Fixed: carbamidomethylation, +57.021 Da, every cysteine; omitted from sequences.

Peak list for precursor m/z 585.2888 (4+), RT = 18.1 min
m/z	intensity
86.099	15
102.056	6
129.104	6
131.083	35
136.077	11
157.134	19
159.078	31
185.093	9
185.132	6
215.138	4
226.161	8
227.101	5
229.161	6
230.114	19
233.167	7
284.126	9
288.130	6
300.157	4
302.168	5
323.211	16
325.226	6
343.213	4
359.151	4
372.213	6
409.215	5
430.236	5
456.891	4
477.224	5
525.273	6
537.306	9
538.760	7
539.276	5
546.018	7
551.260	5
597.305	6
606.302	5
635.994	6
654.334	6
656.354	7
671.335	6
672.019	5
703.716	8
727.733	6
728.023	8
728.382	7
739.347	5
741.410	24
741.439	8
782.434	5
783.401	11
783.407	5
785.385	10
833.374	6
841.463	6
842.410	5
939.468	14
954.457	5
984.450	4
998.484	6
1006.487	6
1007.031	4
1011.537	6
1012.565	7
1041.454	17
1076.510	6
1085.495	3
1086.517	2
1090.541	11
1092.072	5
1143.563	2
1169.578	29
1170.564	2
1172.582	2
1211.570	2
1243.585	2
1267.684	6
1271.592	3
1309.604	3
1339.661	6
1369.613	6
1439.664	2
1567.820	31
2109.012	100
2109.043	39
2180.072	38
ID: SAAPGETVSRPDHYEPPKVDSV
Probability correct: 60%
What each peak is: imm(E) at 102.056 | a2 at 131.083 | imm(Y) at 136.077 | b2 at 159.078 | b3 at 230.114 | int PGE at 284.126 | int PPK at 323.211 | int PKV at 325.226 | int PPKVD at 537.306 | y18^3 at 671.335 | y7 at 741.410 | b10-NH3 at 939.468 | y18^2 at 1006.487 | y20^2 at 1090.541 | prec^2 at 1169.578 | y10 at 1170.564 | y19 at 2109.012 | y20 at 2180.072

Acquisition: Sample organism: Schistosoma haematobium. Sample conditions: run type: fraction series; strain: Egyptian strain; extract: OFFGEL fraction, trypsin digest; fraction: 4. The protease used was trypsin. What were the spectra measured on? TripleTOF 5600.